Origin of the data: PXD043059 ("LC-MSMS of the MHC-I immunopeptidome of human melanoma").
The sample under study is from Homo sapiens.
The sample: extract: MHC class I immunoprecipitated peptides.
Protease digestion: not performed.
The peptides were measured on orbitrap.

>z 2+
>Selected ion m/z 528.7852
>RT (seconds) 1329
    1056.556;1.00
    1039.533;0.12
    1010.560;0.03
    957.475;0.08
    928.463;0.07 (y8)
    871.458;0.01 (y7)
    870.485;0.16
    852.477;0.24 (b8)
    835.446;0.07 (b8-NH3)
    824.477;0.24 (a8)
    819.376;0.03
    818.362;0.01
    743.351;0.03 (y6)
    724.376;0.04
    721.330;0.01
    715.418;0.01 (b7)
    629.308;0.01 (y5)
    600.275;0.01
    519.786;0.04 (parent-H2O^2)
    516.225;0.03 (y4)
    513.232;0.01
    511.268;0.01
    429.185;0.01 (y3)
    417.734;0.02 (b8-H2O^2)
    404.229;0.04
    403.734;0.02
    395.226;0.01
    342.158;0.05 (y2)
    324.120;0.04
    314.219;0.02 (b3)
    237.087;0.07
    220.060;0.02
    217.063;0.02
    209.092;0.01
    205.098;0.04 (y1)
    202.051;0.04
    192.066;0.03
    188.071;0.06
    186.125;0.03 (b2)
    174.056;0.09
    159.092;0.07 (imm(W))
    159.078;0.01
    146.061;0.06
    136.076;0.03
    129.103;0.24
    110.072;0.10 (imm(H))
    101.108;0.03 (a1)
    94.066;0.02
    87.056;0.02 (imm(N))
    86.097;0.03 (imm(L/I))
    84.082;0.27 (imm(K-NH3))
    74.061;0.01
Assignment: KGKNISSHW (confident)
Formula: C47H73N15O13
Mass error: +4.4 ppm
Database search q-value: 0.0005
Organism: Homo sapiens